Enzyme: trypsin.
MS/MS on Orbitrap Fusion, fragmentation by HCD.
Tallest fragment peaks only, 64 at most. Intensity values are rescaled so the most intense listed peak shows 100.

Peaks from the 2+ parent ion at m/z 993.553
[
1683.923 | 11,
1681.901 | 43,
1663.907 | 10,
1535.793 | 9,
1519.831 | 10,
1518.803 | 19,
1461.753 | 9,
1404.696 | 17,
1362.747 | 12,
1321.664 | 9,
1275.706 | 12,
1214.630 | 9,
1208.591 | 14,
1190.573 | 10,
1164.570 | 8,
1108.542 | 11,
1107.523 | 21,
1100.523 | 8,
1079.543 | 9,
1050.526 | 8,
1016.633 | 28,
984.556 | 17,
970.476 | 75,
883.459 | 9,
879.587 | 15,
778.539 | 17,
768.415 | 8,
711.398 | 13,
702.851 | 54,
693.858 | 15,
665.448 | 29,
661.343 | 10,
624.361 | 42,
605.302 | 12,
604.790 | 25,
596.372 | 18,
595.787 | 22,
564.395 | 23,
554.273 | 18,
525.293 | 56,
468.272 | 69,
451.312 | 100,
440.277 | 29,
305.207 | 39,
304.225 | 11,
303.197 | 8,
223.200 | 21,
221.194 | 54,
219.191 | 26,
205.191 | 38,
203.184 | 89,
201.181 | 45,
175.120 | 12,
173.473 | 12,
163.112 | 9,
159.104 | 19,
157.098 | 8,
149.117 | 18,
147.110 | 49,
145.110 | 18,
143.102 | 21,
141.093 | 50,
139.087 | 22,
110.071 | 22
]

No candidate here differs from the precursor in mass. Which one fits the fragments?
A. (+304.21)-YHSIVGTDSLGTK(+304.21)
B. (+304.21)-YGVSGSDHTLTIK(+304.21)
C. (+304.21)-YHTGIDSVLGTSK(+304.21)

The peptide is (+304.21)-YGVSGSDHTLTIK(+304.21) (B). The b and y ions that match come to 4 for A, 21 for B and 4 for C.

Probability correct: 99%
Peak identities: {"451.312": "y1", "564.395": "y2", "665.448": "y3", "778.539": "y4", "879.587": "y5", "1016.633": "y6", "1275.706": "y9", "1362.747": "y10", "468.272": "b1", "525.293": "b2", "624.361": "b3", "711.398": "b4", "768.415": "b5", "970.476": "b7", "1107.523": "b8", "554.273": "b8 2+", "1208.591": "b9", "604.790": "b9 2+", "1321.664": "b10", "661.343": "b10 2+", "1535.793": "b12", "1190.573": "b9-H2O", "595.787": "b9-H2O 2+", "1404.696": "b11-H2O", "702.851": "b11-H2O 2+", "440.277": "a1", "596.372": "a3", "1079.543": "a8", "984.556": "prec-H2O 2+", "157.098": "internal GV", "110.071": "imm. H"}